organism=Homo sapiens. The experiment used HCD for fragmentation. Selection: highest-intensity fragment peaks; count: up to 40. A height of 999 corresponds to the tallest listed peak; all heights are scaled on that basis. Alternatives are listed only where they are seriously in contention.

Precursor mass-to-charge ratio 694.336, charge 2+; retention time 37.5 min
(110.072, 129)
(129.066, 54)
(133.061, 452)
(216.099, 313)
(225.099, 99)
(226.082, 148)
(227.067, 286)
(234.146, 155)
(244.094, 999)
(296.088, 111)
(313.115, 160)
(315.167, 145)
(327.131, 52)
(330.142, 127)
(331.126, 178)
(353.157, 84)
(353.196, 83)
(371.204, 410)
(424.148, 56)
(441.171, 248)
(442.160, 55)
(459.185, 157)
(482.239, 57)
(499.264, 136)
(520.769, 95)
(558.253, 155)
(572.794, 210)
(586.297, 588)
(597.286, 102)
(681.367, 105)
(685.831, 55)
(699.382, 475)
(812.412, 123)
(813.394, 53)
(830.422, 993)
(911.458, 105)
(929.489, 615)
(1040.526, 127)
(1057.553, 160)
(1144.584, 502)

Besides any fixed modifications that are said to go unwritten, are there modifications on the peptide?
None to report.

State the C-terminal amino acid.
Lysine, K.

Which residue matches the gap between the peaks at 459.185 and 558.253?
A residue mass of 99.068, that of valine (V), matches the observed gap of 99.068.

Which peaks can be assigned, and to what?
mz,ion
234.146,y_2
371.204,y_3
499.264,y_4
586.297,y_5
699.382,y_6
830.422,y_7
929.489,y_8
1057.553,y_9
1144.584,y_10
572.794,y_10(2+)
244.094,b_2
331.126,b_3
459.185,b_4
558.253,b_5
353.196,y_3-H2O
482.239,y_4-NH3
681.367,y_6-H2O
812.412,y_7-H2O
813.394,y_7-NH3
1040.526,y_9-NH3
520.769,y_9-NH3(2+)
226.082,b_2-H2O
227.067,b_2-NH3
313.115,b_3-H2O
441.171,b_4-H2O
442.160,b_4-NH3
216.099,a_2
685.831,precursor-NH3(2+)
225.099,int. HS
315.167,int. SQV
353.157,int. SQH
110.072,immonium H

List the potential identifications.
DQSQVMLSQHSK (99%)

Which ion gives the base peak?
m/z 244.094 is due to b_2, that is, the first 2 residues (DQ), charge 1+.

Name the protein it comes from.
Photoreceptor-specific nuclear receptor (NR2E3, Q9Y5X4), residues 347 to 358.

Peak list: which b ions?
b2, b3, b4 and b5.